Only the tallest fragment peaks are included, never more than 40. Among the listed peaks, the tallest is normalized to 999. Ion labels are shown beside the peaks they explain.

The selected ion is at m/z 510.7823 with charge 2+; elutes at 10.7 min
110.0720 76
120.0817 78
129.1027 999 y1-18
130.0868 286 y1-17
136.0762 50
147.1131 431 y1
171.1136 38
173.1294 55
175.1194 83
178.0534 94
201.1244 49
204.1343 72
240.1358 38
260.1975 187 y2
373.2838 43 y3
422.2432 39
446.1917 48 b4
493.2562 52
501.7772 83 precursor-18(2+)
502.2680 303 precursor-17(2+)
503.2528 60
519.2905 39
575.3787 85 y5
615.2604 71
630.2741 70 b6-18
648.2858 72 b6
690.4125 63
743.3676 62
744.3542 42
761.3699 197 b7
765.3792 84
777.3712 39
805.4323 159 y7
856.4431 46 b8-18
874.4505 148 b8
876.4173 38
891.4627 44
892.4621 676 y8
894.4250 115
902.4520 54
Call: KSDDTTLLK
Match confidence: firm
Mods: none; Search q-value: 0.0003; From protein: Interferon-induced protein 44-like (ifi44a1, E7F125); Specificity: one end was not made by the enzyme; Residues the ladder does not order: none

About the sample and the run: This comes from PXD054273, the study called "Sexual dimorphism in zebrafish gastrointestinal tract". Origin (species): Danio rerio. Cleavage enzyme: trypsin. Recorded with HCD fragmentation (instrument: Q Exactive HF).